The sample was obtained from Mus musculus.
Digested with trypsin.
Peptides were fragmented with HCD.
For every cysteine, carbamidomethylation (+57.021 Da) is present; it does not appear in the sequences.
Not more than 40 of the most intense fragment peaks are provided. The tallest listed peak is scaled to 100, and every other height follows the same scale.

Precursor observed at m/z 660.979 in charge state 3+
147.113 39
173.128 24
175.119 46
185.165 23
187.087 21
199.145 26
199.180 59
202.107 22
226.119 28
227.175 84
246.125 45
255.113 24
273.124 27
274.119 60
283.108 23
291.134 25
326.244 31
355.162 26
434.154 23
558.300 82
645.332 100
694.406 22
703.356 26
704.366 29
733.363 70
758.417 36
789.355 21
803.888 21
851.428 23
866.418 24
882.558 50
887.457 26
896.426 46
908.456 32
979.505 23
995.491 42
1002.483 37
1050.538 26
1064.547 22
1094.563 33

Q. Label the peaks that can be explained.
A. {"y1": 147.113, "y6": 704.366, "y7": 851.428, "y8": 908.456, "y9": 979.505, "y10": 1050.538, "y15++": 803.888, "b2": 274.119, "b14++": 789.355, "a2": 246.125, "internal PQE": 355.162}

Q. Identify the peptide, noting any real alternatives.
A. {"SWTPQEMAAAGFYHTGVK": "99%"}

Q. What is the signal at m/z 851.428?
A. The peak at m/z 851.428 comes from y7, that is, the last 7 residues (FYHTGVK), charge 1+.